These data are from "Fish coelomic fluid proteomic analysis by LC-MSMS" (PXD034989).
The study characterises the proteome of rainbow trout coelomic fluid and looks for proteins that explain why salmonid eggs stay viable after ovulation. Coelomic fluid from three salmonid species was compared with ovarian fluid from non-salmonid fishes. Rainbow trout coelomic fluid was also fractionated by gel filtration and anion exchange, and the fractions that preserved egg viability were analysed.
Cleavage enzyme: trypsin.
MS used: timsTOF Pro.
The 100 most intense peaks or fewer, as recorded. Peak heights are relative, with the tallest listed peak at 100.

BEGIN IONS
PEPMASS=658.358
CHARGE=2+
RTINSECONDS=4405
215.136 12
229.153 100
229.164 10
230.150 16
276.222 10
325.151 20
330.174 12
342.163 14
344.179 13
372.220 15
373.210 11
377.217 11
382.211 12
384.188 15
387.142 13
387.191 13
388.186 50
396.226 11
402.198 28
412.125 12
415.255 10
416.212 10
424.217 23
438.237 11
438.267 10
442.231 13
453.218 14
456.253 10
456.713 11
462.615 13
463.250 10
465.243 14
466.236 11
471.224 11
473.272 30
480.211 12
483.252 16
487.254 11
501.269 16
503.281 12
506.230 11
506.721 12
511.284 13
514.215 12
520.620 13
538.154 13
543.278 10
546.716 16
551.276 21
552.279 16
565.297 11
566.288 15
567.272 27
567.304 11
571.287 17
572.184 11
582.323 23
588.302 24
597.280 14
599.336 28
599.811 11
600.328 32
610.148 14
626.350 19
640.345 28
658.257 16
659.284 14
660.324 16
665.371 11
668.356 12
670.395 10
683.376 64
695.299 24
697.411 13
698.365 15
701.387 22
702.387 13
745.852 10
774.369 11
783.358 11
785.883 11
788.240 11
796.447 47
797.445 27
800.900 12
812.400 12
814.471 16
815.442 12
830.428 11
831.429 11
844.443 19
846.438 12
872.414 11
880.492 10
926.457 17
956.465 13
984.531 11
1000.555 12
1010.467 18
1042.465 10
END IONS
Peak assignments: y2 at 229.153 | y4 at 373.210 | y8 at 815.442 | b5 at 402.198 | b6 at 501.269 | b7 at 600.328 | b8 at 701.387 | b9 at 814.471 | y7-H2O at 698.365 | b5-H2O at 384.188 | b6-H2O at 483.252 | b7-H2O at 582.323 | b8-H2O at 683.376 | b9-H2O at 796.447 | a6 at 473.272 | internal TLE at 344.179 | b8 iso1 at 702.387 | b9-H2O iso1 at 797.445
Peptide: LGGSSVVTLEGSPI
Probability: 99%
Not ruled out: none
Monoisotopic mass: 1314.7031 Da | Explained intensity: 30% | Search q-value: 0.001 | Neutral mass: 1314.701 Da | Residues the ladder does not order: L1-S5, G11-S12, P13-I14